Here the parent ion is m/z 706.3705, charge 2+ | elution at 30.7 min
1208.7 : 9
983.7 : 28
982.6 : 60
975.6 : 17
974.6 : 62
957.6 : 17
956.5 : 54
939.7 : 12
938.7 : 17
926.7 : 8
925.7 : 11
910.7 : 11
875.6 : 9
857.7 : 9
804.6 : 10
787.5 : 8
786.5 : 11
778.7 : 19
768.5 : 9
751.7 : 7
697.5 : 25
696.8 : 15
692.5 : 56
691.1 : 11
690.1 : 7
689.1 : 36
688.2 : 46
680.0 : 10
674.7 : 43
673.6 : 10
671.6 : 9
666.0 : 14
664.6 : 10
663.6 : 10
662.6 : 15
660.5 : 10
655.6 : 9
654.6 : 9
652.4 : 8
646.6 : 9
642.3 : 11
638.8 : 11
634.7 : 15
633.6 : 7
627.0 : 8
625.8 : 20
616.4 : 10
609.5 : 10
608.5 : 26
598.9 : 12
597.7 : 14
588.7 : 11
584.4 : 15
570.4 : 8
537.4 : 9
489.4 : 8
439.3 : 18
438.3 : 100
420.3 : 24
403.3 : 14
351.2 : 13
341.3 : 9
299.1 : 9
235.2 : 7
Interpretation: GSTAIGM(ox)GIAVPHGK
How sure: 0.99
Modifications: oxidation on M7 | Molecular formula: C60H102N18O19S | Theoretical neutral mass: 1410.7289 Da | Error: -1.8 ppm | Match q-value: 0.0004 | Protein: PTS system, fructose-specific IIC component (SAMN02745229_00588, A0A1M5TQ28) | Protein's organism: Butyrivibrio fibrisolvens | Precursor neutral mass: 1410.726 Da
Matched peaks: 341.3 y3+ | 420.3 y4-H2O+ | 438.3 y4+ | 439.3 y4+ iso1 | 537.4 y5+ | 608.5 y6+ | 609.5 y6+ iso1 | 616.4 b7-H2O+ | 633.6 b14++ | 634.7 y13++ | 697.5 precursor-H2O++ | 786.5 b9-H2O+ | 804.6 b9+ | 875.6 b10+ | 925.7 y9+ | 926.7 y9+ iso1 | 956.5 b11-H2O+ | 957.6 b11-H2O+ iso1 | 974.6 b11+ | 975.6 b11+ iso1 | 982.6 y10+ | 983.7 y10+ iso1 | 1208.7 b13+

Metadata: Digest: trypsin. Ions fragmented via CID. Expect fragment mass errors of up to 0.5 m/z.